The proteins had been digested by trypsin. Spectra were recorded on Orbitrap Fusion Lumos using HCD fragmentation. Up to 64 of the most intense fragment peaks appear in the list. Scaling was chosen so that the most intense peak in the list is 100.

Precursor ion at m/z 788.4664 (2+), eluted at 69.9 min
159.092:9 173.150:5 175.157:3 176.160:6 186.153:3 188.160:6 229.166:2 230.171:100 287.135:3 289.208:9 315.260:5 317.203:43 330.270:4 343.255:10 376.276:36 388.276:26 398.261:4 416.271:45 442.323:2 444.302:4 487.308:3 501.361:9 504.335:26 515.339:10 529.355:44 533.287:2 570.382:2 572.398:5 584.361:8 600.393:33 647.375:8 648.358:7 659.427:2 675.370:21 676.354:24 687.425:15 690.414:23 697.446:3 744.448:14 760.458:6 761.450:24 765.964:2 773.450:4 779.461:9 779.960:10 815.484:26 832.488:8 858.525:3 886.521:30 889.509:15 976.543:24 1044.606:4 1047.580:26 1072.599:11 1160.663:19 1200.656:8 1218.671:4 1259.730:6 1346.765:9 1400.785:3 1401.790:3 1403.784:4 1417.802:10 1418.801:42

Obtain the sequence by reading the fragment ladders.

Precursor record: m/z 788.4664 | charge 2+ | neutral mass 1574.918 Da.

Series: y; read from: C-terminus; start: water plus a proton (19.018):
y1 376.276: +357.258 = K(+229.16)
y2 504.335: +128.059 = Q
y3 690.414: +186.079 = W
y4 761.450: +71.036 = A
y5 832.488: +71.038 = A
y6 889.509: +57.021 = G
y7 976.543: +87.034 = S
y8 1047.580: +71.037 = A
y9 1160.663: +113.083 = L/I
y10 1259.730: +99.067 = V
How far from the last y ion to MH+? 316.20 = S with the terminal +229.16

For the b series, read from the N-terminus and start from a proton (1.007):
b1 317.203: +316.196 = S with the terminal +229.16
b2 416.271: +99.068 = V
b3 529.355: +113.084 = L/I
b4 600.393: +71.038 = A
b5 687.425: +87.032 = S
b6 744.448: +57.023 = G
b7 815.484: +71.036 = A
b8 886.521: +71.037 = A
b9 1072.599: +186.078 = W
b10 1200.656: +128.057 = Q
Whole peptide (MH+, less water) minus the last b ion: 357.26 = K(+229.16)

Calculated mass 1574.919 Da; matched peptide (tmt)-SVLASGAAWQK(tmt). The masses do not tell L from I, so that choice is not read from the ladders.

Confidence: confident
Fragment matches: {"y1": 376.276, "y2": 504.335, "y3": 690.414, "y4": 761.450, "y5": 832.488, "y6": 889.509, "y7": 976.543, "y8": 1047.580, "y9": 1160.663, "y10": 1259.730, "b1": 317.203, "b2": 416.271, "b3": 529.355, "b4": 600.393, "b5": 687.425, "b6": 744.448, "b7": 815.484, "b8": 886.521, "b9": 1072.599, "b10": 1200.656, "y2-NH3": 487.308, "b2-H2O": 398.261, "a1": 289.208, "a2": 388.276, "a3": 501.361, "a4": 572.398, "a5": 659.427, "a8": 858.525, "a9": 1044.606, "parent-H2O^2": 779.461, "parent-NH3^2": 779.960, "internal ASGA": 287.135, "W immonium": 159.092, "tag ion": 230.171}